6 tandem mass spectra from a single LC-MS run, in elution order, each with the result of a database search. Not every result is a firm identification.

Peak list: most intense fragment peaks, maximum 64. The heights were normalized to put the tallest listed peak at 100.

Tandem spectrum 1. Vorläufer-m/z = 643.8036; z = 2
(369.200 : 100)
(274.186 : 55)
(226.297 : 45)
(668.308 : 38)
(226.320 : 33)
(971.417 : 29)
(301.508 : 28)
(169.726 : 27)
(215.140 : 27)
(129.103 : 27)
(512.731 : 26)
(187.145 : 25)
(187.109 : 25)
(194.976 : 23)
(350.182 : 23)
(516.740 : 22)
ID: LTTSSESPDH(+57.02)R - 0.40; alternatively something else - 0.60
Assigned peaks:
(369.200 : 100) "y2"
(274.186 : 55) "?"
(226.297 : 45) "?"
(668.308 : 38) "y5"
(226.320 : 33) "?"
(971.417 : 29) "y8"
(301.508 : 28) "?"
(169.726 : 27) "?"
(215.140 : 27) "b2"
(129.103 : 27) "?"
(512.731 : 26) "?"
(187.145 : 25) "a2"
(187.109 : 25) "?"
(194.976 : 23) "?"
(350.182 : 23) "?"
(516.740 : 22) "?"

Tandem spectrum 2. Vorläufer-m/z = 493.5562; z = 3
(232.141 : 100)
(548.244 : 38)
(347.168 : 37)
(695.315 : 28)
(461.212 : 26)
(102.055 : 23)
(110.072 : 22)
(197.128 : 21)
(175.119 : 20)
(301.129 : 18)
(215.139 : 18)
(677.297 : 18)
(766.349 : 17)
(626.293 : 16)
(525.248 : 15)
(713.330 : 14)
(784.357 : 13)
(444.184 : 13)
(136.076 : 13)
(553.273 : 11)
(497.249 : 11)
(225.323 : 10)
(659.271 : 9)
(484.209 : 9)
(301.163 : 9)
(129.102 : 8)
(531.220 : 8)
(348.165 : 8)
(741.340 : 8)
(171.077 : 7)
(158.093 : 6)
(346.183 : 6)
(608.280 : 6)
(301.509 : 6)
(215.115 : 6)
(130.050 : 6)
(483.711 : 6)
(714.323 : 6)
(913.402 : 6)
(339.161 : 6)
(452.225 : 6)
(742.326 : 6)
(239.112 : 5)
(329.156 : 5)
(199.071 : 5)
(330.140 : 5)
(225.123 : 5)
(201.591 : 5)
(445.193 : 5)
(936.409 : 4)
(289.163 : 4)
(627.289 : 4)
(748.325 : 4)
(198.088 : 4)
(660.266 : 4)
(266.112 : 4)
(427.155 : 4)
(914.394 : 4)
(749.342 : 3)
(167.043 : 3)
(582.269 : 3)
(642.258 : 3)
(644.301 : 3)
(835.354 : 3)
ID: ELYHTSAESNN(+0.98)GR - 0.98
Assigned peaks:
(232.141 : 100) "y2"
(548.244 : 38) "y5"
(347.168 : 37) "y3"
(695.315 : 28) "?"
(461.212 : 26) "y4"
(102.055 : 23) "a1"
(110.072 : 22) "Imm-H"
(197.128 : 21) "?"
(175.119 : 20) "y1"
(301.129 : 18) "int YH"
(215.139 : 18) "a2"
(677.297 : 18) "?"
(766.349 : 17) "?"
(626.293 : 16) "b5-18"
(525.248 : 15) "b4-18"
(713.330 : 14) "b6-18"
(784.357 : 13) "b7-18"
(444.184 : 13) "y4-17"
(136.076 : 13) "Imm-Y"
(553.273 : 11) "?"
(497.249 : 11) "?"
(225.323 : 10) "?"
(659.271 : 9) "y6-18"
(484.209 : 9) "?"
(301.163 : 9) "?"
(129.102 : 8) "?"
(531.220 : 8) "y5-17"
(348.165 : 8) "?"
(741.340 : 8) "?"
(171.077 : 7) "?"
(158.093 : 6) "y1-17"
(346.183 : 6) "?"
(608.280 : 6) "?"
(301.509 : 6) "?"
(215.115 : 6) "y2-17"
(130.050 : 6) "?"
(483.711 : 6) "?"
(714.323 : 6) "?"
(913.402 : 6) "b8-18"
(339.161 : 6) "?"
(452.225 : 6) "?"
(742.326 : 6) "?"
(239.112 : 5) "int HT"
(329.156 : 5) "y3-18"
(199.071 : 5) "?"
(330.140 : 5) "y3-17"
(225.123 : 5) "b2-18"
(201.591 : 5) "?"
(445.193 : 5) "?"
(936.409 : 4) "y9"
(289.163 : 4) "?"
(627.289 : 4) "?"
(748.325 : 4) "y7"
(198.088 : 4) "?"
(660.266 : 4) "y6-17"
(266.112 : 4) "y5-17^2"
(427.155 : 4) "?"
(914.394 : 4) "?"
(749.342 : 3) "?"
(167.043 : 3) "?"
(582.269 : 3) "?"
(642.258 : 3) "?"
(644.301 : 3) "b5"
(835.354 : 3) "y8"

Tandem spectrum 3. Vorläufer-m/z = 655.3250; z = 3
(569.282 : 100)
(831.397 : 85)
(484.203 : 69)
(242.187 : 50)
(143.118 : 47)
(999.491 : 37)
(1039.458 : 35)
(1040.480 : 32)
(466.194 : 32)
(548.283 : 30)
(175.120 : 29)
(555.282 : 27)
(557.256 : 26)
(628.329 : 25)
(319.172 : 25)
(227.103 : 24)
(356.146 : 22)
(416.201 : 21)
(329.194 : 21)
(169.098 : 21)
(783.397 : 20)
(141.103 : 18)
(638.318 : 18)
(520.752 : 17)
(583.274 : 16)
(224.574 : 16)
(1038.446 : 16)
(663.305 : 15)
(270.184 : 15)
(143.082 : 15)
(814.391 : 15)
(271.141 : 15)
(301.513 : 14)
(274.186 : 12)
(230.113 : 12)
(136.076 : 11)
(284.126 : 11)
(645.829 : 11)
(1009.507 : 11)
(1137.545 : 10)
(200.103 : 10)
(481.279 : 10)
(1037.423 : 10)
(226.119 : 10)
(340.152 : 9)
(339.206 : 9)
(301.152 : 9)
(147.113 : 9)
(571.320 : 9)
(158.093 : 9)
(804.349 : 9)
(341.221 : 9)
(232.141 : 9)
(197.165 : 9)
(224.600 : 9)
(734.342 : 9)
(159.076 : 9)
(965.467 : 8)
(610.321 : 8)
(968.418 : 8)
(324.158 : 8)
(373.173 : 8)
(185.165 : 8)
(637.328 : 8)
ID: AAQPLPEEQPAPADSTQGR selected as M+1 - 0.98
Assigned peaks:
(569.282 : 100) "?"
(831.397 : 85) "y8"
(484.203 : 69) "int PEEQ"
(242.187 : 50) "?"
(143.118 : 47) "?"
(999.491 : 37) "y10"
(1039.458 : 35) "?"
(1040.480 : 32) "?"
(466.194 : 32) "?"
(548.283 : 30) "y5"
(175.120 : 29) "y1"
(555.282 : 27) "?"
(557.256 : 26) "?"
(628.329 : 25) "?"
(319.172 : 25) "?"
(227.103 : 24) "?"
(356.146 : 22) "int PEE"
(416.201 : 21) "y8^2"
(329.194 : 21) "?"
(169.098 : 21) "?"
(783.397 : 20) "?"
(141.103 : 18) "?"
(638.318 : 18) "?"
(520.752 : 17) "?"
(583.274 : 16) "?"
(224.574 : 16) "?"
(1038.446 : 16) "?"
(663.305 : 15) "y6"
(270.184 : 15) "?"
(143.082 : 15) "b2"
(814.391 : 15) "?"
(271.141 : 15) "b3"
(301.513 : 14) "?"
(274.186 : 12) "?"
(230.113 : 12) "?"
(136.076 : 11) "?"
(284.126 : 11) "int PAD"
(645.829 : 11) "?"
(1009.507 : 11) "?"
(1137.545 : 10) "?"
(200.103 : 10) "?"
(481.279 : 10) "b5"
(1037.423 : 10) "?"
(226.119 : 10) "?"
(340.152 : 9) "?"
(339.206 : 9) "int QPL"
(301.152 : 9) "?"
(147.113 : 9) "?"
(571.320 : 9) "?"
(158.093 : 9) "y1-17"
(804.349 : 9) "?"
(341.221 : 9) "?"
(232.141 : 9) "y2"
(197.165 : 9) "?"
(224.600 : 9) "?"
(734.342 : 9) "y7"
(159.076 : 9) "?"
(965.467 : 8) "?"
(610.321 : 8) "?"
(968.418 : 8) "?"
(324.158 : 8) "?"
(373.173 : 8) "?"
(185.165 : 8) "?"
(637.328 : 8) "?"

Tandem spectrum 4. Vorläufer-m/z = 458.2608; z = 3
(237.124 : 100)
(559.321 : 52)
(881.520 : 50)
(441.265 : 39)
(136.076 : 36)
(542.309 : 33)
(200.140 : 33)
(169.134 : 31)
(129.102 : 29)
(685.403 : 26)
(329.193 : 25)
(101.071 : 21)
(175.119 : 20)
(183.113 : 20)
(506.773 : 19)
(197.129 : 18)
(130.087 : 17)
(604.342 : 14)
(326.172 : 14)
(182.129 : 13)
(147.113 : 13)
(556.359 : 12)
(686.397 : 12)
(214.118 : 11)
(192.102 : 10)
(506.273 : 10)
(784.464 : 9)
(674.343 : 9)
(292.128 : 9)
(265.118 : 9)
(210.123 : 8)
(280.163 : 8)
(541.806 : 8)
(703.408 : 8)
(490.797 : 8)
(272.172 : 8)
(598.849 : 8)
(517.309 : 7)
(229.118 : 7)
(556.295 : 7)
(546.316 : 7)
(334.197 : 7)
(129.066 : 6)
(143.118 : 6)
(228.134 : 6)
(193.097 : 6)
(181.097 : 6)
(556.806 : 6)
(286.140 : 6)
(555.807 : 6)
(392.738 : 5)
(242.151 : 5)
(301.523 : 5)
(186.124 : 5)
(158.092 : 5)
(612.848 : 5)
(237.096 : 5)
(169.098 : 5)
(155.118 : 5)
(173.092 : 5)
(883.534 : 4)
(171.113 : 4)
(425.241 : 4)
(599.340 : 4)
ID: TYQVPVEVKPGR - 0.99
Assigned peaks:
(237.124 : 100) "a2"
(559.321 : 52) "?"
(881.520 : 50) "y8"
(441.265 : 39) "y8^2"
(136.076 : 36) "Imm-Y"
(542.309 : 33) "?"
(200.140 : 33) "?"
(169.134 : 31) "?"
(129.102 : 29) "?"
(685.403 : 26) "y6"
(329.193 : 25) "y3"
(101.071 : 21) "Imm-Q"
(175.119 : 20) "y1"
(183.113 : 20) "?"
(506.773 : 19) "?"
(197.129 : 18) "?"
(130.087 : 17) "?"
(604.342 : 14) "?"
(326.172 : 14) "int PVE"
(182.129 : 13) "?"
(147.113 : 13) "?"
(556.359 : 12) "y5"
(686.397 : 12) "?"
(214.118 : 11) "?"
(192.102 : 10) "?"
(506.273 : 10) "?"
(784.464 : 9) "y7"
(674.343 : 9) "?"
(292.128 : 9) "?"
(265.118 : 9) "b2"
(210.123 : 8) "?"
(280.163 : 8) "?"
(541.806 : 8) "?"
(703.408 : 8) "?"
(490.797 : 8) "y9^2"
(272.172 : 8) "?"
(598.849 : 8) "?"
(517.309 : 7) "?"
(229.118 : 7) "?"
(556.295 : 7) "?"
(546.316 : 7) "y10-17^2"
(334.197 : 7) "y6-18^2"
(129.066 : 6) "?"
(143.118 : 6) "?"
(228.134 : 6) "?"
(193.097 : 6) "?"
(181.097 : 6) "?"
(556.806 : 6) "?"
(286.140 : 6) "?"
(555.807 : 6) "?"
(392.738 : 5) "y7^2"
(242.151 : 5) "?"
(301.523 : 5) "?"
(186.124 : 5) "?"
(158.092 : 5) "y1-17"
(612.848 : 5) "?"
(237.096 : 5) "?"
(169.098 : 5) "?"
(155.118 : 5) "?"
(173.092 : 5) "?"
(883.534 : 4) "?"
(171.113 : 4) "?"
(425.241 : 4) "int VPVE"
(599.340 : 4) "?"

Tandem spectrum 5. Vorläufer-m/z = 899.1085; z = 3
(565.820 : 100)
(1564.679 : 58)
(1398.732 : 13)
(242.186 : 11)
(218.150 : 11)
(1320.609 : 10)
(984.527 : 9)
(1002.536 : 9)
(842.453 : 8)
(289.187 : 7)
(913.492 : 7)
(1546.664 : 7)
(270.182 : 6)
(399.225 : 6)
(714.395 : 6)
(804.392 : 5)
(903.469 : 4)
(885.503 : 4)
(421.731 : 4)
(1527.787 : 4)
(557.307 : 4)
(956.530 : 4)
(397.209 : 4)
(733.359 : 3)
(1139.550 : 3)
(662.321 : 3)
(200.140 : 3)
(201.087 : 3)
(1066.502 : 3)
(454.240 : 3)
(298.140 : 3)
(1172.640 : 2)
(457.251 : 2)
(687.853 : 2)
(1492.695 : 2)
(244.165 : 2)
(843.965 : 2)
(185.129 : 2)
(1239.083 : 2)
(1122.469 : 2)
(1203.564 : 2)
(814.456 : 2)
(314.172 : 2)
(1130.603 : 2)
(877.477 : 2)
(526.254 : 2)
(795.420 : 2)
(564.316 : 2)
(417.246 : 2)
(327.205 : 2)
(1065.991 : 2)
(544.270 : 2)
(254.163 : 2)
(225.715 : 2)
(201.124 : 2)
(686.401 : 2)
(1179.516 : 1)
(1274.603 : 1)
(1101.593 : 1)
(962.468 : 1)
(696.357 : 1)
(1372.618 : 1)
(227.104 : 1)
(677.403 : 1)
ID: EALEAYREATADEDPRAELFQAAK selected as M+1 - 0.99
Assigned peaks:
(565.820 : 100) "y10^2"
(1564.679 : 58) "b14"
(1398.732 : 13) "?"
(242.186 : 11) "?"
(218.150 : 11) "y2"
(1320.609 : 10) "b12"
(984.527 : 9) "?"
(1002.536 : 9) "?"
(842.453 : 8) "?"
(289.187 : 7) "y3"
(913.492 : 7) "?"
(1546.664 : 7) "b14-18"
(270.182 : 6) "?"
(399.225 : 6) "?"
(714.395 : 6) "int PRAELF"
(804.392 : 5) "?"
(903.469 : 4) "?"
(885.503 : 4) "?"
(421.731 : 4) "?"
(1527.787 : 4) "?"
(557.307 : 4) "y10-17^2"
(956.530 : 4) "?"
(397.209 : 4) "?"
(733.359 : 3) "?"
(1139.550 : 3) "?"
(662.321 : 3) "?"
(200.140 : 3) "y2-18"
(201.087 : 3) "b2"
(1066.502 : 3) "b19^2+i"
(454.240 : 3) "int PRAE"
(298.140 : 3) "?"
(1172.640 : 2) "?"
(457.251 : 2) "?"
(687.853 : 2) "y12^2"
(1492.695 : 2) "?"
(244.165 : 2) "?"
(843.965 : 2) "?"
(185.129 : 2) "int AL"
(1239.083 : 2) "b22^2"
(1122.469 : 2) "?"
(1203.564 : 2) "b21^2"
(814.456 : 2) "?"
(314.172 : 2) "b3"
(1130.603 : 2) "?"
(877.477 : 2) "y8"
(526.254 : 2) "?"
(795.420 : 2) "?"
(564.316 : 2) "y5"
(417.246 : 2) "y4"
(327.205 : 2) "?"
(1065.991 : 2) "b19^2"
(544.270 : 2) "?"
(254.163 : 2) "int PR"
(225.715 : 2) "?"
(201.124 : 2) "y2-17"
(686.401 : 2) "?"
(1179.516 : 1) "?"
(1274.603 : 1) "b23^2"
(1101.593 : 1) "?"
(962.468 : 1) "b8"
(696.357 : 1) "?"
(1372.618 : 1) "?"
(227.104 : 1) "?"
(677.403 : 1) "y6"

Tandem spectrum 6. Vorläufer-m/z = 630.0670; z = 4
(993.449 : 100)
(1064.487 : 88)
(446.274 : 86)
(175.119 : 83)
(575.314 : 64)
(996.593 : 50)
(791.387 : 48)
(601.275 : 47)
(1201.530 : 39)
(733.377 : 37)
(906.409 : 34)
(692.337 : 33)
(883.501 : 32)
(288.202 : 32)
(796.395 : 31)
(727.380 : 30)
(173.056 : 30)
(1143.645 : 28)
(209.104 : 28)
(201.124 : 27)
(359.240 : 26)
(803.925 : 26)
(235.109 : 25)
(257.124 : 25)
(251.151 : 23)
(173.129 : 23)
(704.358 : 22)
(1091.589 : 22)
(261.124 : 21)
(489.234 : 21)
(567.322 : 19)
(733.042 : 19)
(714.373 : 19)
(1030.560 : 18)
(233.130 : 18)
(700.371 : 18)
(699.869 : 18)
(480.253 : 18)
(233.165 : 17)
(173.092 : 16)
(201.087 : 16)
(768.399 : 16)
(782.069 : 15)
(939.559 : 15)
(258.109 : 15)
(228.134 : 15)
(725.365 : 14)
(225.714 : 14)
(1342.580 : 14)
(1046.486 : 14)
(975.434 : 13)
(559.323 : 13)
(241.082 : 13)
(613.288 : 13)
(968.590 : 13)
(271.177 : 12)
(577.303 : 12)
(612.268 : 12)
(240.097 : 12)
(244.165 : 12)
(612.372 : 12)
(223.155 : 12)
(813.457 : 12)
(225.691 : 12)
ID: GDFGTIVRENLIHASDSEESAIR selected as M+1 - 0.90; alternatively GDFGTIVREN(+0.98)LIHASDSEESAIR - 0.05
The extra dalton could be deamidation or an isotope peak.
Assigned peaks, taking the likeliest candidate:
(993.449 : 100) "y9"
(1064.487 : 88) "y10"
(446.274 : 86) "y4"
(175.119 : 83) "y1"
(575.314 : 64) "y5"
(996.593 : 50) "?"
(791.387 : 48) "y7"
(601.275 : 47) "y11^2"
(1201.530 : 39) "y11"
(733.377 : 37) "y20^3+i"
(906.409 : 34) "y8"
(692.337 : 33) "?"
(883.501 : 32) "?"
(288.202 : 32) "y2"
(796.395 : 31) "?"
(727.380 : 30) "?"
(173.056 : 30) "b2"
(1143.645 : 28) "?"
(209.104 : 28) "int HA"
(201.124 : 27) "?"
(359.240 : 26) "y3"
(803.925 : 26) "?"
(235.109 : 25) "?"
(257.124 : 25) "?"
(251.151 : 23) "int IH"
(173.129 : 23) "?"
(704.358 : 22) "y6"
(1091.589 : 22) "?"
(261.124 : 21) "?"
(489.234 : 21) "?"
(567.322 : 19) "?"
(733.042 : 19) "y20^3"
(714.373 : 19) "?"
(1030.560 : 18) "?"
(233.130 : 18) "?"
(700.371 : 18) "?"
(699.869 : 18) "?"
(480.253 : 18) "?"
(233.165 : 17) "?"
(173.092 : 16) "?"
(201.087 : 16) "?"
(768.399 : 16) "?"
(782.069 : 15) "y21^3"
(939.559 : 15) "?"
(258.109 : 15) "?"
(228.134 : 15) "int NL"
(725.365 : 14) "?"
(225.714 : 14) "?"
(1342.580 : 14) "?"
(1046.486 : 14) "y10-18"
(975.434 : 13) "y9-18"
(559.323 : 13) "?"
(241.082 : 13) "?"
(613.288 : 13) "?"
(968.590 : 13) "?"
(271.177 : 12) "y2-17"
(577.303 : 12) "?"
(612.268 : 12) "?"
(240.097 : 12) "?"
(244.165 : 12) "?"
(612.372 : 12) "?"
(223.155 : 12) "int IH-28"
(813.457 : 12) "?"
(225.691 : 12) "?"

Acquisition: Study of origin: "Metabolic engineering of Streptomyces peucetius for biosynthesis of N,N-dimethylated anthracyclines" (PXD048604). Biological source: Streptomyces peucetius subsp. caesius. Protein cleavage by trypsin. Mass spectrometer Q Exactive HF, fragmentation HCD.